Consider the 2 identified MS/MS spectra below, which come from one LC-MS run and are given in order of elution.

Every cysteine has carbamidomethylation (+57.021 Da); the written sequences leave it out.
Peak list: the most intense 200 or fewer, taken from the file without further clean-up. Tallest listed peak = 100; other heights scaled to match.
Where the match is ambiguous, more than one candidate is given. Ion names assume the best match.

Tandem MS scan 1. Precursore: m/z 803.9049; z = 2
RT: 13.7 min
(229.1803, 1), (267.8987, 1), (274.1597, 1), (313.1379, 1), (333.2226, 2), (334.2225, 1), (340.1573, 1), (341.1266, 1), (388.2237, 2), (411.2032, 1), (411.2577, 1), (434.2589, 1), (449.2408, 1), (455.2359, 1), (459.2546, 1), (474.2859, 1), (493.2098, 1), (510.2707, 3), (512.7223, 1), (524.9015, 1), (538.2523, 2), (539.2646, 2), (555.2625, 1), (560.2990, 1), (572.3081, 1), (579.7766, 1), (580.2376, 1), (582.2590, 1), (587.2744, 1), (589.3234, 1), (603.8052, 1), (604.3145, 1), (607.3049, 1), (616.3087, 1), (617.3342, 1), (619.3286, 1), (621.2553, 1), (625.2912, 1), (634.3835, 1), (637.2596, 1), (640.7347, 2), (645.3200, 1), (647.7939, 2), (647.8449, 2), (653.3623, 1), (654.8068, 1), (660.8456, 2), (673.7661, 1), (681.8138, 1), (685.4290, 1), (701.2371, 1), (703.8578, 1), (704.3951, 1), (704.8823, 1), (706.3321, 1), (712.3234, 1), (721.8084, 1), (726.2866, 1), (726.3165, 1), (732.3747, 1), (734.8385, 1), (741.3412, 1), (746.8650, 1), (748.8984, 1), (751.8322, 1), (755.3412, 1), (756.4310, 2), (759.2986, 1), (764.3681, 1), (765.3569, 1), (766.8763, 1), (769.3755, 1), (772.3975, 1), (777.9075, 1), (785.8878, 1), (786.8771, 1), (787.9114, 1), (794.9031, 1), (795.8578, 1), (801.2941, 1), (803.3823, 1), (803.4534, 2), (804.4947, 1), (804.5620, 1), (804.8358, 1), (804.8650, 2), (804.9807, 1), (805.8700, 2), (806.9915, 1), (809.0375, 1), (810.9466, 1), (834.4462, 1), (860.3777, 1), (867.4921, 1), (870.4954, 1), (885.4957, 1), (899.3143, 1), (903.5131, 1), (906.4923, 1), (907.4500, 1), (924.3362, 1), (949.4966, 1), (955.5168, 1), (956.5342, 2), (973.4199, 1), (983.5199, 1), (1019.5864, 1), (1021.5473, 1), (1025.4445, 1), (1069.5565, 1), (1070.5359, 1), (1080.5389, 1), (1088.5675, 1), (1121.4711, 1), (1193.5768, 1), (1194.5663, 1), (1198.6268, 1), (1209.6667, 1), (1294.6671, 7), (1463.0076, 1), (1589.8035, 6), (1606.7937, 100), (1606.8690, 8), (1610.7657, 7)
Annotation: y(4) = 434.2589, b(5) = 538.2523, b(11)^2 = 587.2744, y(11)^2 = 603.8052, y(6)-NH3 = 617.3342, b(6) = 625.2912, y(13)^2 = 703.8578, precursor-H2O^2 = 794.9031, b(9) = 973.4199, y(10) = 1069.5565, precursor = 1606.7937
Peptide call: AESLHSNSFSLTVSK
How sure: 90%

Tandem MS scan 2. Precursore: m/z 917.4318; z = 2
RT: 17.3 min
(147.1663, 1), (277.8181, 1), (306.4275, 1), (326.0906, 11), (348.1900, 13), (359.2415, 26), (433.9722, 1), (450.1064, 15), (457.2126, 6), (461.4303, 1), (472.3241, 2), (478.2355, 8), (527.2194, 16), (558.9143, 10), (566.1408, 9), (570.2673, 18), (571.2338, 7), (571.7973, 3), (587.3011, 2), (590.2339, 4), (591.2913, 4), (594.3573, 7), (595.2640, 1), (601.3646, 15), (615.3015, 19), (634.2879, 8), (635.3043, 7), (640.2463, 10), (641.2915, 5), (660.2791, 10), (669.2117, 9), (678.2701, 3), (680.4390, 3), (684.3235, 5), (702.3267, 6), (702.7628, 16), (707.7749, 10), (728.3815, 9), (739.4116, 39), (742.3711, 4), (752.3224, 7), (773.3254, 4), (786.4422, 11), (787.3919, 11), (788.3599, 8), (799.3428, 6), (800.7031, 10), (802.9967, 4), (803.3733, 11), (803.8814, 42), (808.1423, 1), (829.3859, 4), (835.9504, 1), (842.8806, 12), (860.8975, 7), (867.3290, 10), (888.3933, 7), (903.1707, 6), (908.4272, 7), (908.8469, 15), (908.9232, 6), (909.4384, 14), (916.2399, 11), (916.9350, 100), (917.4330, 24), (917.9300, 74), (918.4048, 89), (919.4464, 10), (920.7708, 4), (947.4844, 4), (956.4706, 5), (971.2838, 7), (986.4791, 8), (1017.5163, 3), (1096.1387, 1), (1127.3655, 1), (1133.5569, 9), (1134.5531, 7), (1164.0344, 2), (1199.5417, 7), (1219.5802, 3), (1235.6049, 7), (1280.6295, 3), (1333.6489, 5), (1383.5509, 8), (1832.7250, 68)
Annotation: y(3) = 359.2415, y(4) = 472.3241, a(6) = 587.3011, y(5) = 601.3646, b(6) = 615.3015, b(7)-H2O = 684.3235, b(7) = 702.3267, y(7) = 786.4422, b(8)-H2O = 799.3428, y(15)^2 = 803.3733, b(9) = 888.3933, precursor-H2O^2 = 908.4272, precursor-H2O^2 iso1 = 908.9232, precursor^2 = 917.4330, y(9) = 1017.5163, y(11) = 1219.5802
Peptide call: DISGELSDACGQEIALR
How sure: 99%

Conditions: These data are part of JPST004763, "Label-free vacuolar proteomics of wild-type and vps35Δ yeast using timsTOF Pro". The origin of the sample is Saccharomyces cerevisiae. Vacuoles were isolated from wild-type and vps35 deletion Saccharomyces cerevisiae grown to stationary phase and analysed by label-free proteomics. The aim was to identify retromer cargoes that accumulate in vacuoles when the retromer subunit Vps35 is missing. The sample: strain: BY4741; material: isolated vacuoles; genotype: vps35 deletion; time: stationary phase. Peptides were produced with trypsin as the protease. The experiment used timsTOF Pro as its mass spectrometer.